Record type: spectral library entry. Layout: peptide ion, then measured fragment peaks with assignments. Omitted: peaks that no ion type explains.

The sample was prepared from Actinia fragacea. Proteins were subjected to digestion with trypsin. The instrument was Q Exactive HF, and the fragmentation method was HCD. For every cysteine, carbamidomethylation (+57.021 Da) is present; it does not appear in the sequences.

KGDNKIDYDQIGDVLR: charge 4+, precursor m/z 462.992
x=101.0715, height=11.9, label=immonium Q | x=136.0760, height=44.0, label=immonium Y | x=143.1183, height=7.2, label=int(IG-CO) | x=158.0929, height=5.1, label=y(1)-NH3 | x=169.0978, height=2.9, label=b(2)-NH3 | x=171.1130, height=3.2, label=int(IG) | x=173.0560, height=3.9, label=int(GD) | x=175.1194, height=28.9, label=y(1) | x=187.1082, height=6.5, label=int(DV-CO) | x=194.1397, height=2.8, label=y(3)++ |
x=201.1238, height=7.8, label=int(ID-CO) | x=215.1030, height=2.9, label=int(DV) | x=229.1186, height=7.0, label=int(ID) | x=244.0929, height=5.2, label=int(DQ) | x=251.1031, height=15.1, label=int(DY-CO) | x=271.1770, height=9.2, label=y(2)-NH3 | x=272.1246, height=8.8, label=int(GDV) | x=279.0982, height=9.8, label=int(DY) | x=280.1655, height=3.2, label=y(5)++ | x=286.1404, height=2.8, label=int(IGD) |
x=288.2034, height=20.1, label=y(2) | x=301.1512, height=4.4, label=b(3) | x=386.2031, height=5.9, label=b(7)++ | x=387.2717, height=42.6, label=y(3) | x=394.1248, height=3.0, label=int(DYD) | x=467.7353, height=4.7, label=b(8)++ | x=502.2987, height=29.0, label=y(4) | x=516.7391, height=3.2, label=b(9)-NH3++ | x=525.2486, height=22.3, label=b(9)++ | x=543.2894, height=3.7, label=b(5) |
x=559.3200, height=100.0, label=y(5) | x=580.2740, height=7.9, label=b(10)-H2O++ | x=580.7680, height=8.9, label=b(10)-NH3++ | x=589.2768, height=10.1, label=b(10)++ | x=656.3708, height=3.1, label=b(6) | x=672.4033, height=7.8, label=y(6) | x=771.4006, height=6.1, label=b(7) | x=934.4612, height=4.7, label=b(8)
Est. probability: 99%